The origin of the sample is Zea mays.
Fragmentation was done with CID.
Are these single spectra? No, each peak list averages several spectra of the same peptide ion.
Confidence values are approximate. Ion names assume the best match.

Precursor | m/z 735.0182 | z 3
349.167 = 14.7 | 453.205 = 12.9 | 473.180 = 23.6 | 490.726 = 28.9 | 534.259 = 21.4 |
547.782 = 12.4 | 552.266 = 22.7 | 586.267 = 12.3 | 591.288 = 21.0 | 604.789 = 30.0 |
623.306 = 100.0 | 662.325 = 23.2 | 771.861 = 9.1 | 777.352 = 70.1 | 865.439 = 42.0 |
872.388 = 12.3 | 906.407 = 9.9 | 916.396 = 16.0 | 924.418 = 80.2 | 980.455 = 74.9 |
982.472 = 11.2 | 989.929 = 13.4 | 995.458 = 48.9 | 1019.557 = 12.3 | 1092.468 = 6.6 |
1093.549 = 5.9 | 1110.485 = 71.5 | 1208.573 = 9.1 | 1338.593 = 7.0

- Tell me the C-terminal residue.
  The residue is lysine (K).

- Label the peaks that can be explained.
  [(349.167, "y3"), (591.288, "y5"), (662.325, "y6"), (777.352, "y7"), (924.418, "y8"), (995.458, "y9"), (1110.485, "y10"), (1338.593, "y12"), (453.205, "b4"), (552.266, "b5"), (623.306, "b6"), (865.439, "b8"), (980.455, "b9"), (490.726, "b9++"), (1093.549, "b10"), (1208.573, "b11"), (604.789, "b11++"), (906.407, "y8-H2O"), (1092.468, "y10-H2O"), (534.259, "b5-H2O"), (473.180, "int EDLD")]

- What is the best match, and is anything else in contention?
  {"DHVTVAIEDLDAFDAELSDK": "99%"}

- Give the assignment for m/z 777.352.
  m/z 777.352 represents y7, namely the last 7 residues (DAELSDK), charge 1+.

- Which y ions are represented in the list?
  y3, y5, y6, y7, y8, y9, y10 and y12.

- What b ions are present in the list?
  b4, b5, b6, b8, b9, b10 and b11.

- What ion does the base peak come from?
  For m/z 623.306, the assignment is b6: the first 6 residues (DHVTVA), charge 1+.